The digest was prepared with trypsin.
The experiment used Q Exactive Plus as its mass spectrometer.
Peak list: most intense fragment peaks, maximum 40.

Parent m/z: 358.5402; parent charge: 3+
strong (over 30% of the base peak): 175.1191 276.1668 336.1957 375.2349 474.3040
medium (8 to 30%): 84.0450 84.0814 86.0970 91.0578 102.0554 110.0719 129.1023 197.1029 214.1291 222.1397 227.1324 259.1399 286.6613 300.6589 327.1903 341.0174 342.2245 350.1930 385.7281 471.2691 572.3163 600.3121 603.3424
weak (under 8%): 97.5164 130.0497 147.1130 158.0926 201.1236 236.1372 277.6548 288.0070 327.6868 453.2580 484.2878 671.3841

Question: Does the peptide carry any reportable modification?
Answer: The answer is no.

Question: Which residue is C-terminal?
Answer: R = arginine.

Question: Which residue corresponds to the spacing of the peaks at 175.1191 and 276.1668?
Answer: The distance between the peaks is 101.0477, which fits the residue mass of threonine (T), 101.0477.

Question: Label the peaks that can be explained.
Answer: y1 (175.1191); y2 (276.1668); y3 (375.2349); y4 (474.3040); y5 (603.3424); b2 (214.1291); b3 (342.2245); b4 (471.2691); b4²⁺ (236.1372); b5 (600.3121); b5²⁺ (300.6589); b6²⁺ (350.1930); y1-NH3 (158.0926); y2-NH3 (259.1399); b2-NH3 (197.1029); b4-H2O (453.2580); b4-H2O²⁺ (227.1324); a5 (572.3163); int(VT) (201.1236); imm E-H2O (84.0450); imm K-NH3 (84.0814); imm E (102.0554)

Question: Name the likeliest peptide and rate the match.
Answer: GRKEEVVTR (confidence 0.99)

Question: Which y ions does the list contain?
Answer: y1, y2, y3, y4 and y5.

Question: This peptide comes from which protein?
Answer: Large ribosomal subunit protein eL31z (RPL31A, Q9SLL7), residues 6 to 14 (not unique: other genes encoding it, 1).

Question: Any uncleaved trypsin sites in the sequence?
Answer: Yes; the enzyme missed 2, after R2 and K3.

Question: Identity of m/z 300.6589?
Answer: m/z 300.6589 corresponds to b5²⁺, i.e. the first 5 residues (GRKEE), charge 2+.